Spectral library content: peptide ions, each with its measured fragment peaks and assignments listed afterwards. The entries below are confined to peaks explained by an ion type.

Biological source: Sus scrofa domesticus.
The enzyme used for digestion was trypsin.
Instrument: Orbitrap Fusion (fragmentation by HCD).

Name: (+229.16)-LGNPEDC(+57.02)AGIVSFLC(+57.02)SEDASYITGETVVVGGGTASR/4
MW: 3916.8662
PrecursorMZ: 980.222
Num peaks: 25
120.080 23 immonium F
133.043 9 immonium C(cam)
136.075 16 immonium Y
175.118 12 y1
262.150 9 y2
288.118 8 int TGE
316.163 8 y3-17
491.256 11 y5
492.139 8 int C(+57.02)SED
514.318 65 b3
548.278 28 y6
605.299 100 y7
704.367 66 y8
740.412 23 b5
803.435 70 y9
855.439 43 b6
902.503 25 y10
1003.550 20 y11
1015.470 14 b7
1086.507 24 b8
1143.527 79 b9
1189.612 23 y13
1256.609 23 b10
1290.661 23 y14
1355.678 12 b11
Confidence: very high

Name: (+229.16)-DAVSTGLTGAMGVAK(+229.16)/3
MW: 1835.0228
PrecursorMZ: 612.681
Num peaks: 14
157.097 15 int GV
230.170 76 tag ion
376.275 76 y1
416.234 18 b2
447.313 96 y2
515.303 37 b3
546.381 23 y3
602.334 22 b4
603.403 82 y4
703.383 17 b5
734.442 25 y5
742.390 14 b6-18
760.403 100 b6
873.484 27 b7
Confidence: very high

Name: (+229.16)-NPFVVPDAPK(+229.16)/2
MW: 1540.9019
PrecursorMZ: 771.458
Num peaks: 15
230.170 100 tag ion
316.218 13 a1
344.195 8 int PFV
344.213 39 b1
376.276 36 y1
473.329 36 y2
544.366 41 y3
560.340 7 a3
588.335 22 b3
659.404 10 a4
687.404 31 b4
756.445 52 y5
786.472 23 b5
855.512 9 y6
998.550 7 b7
Confidence: very high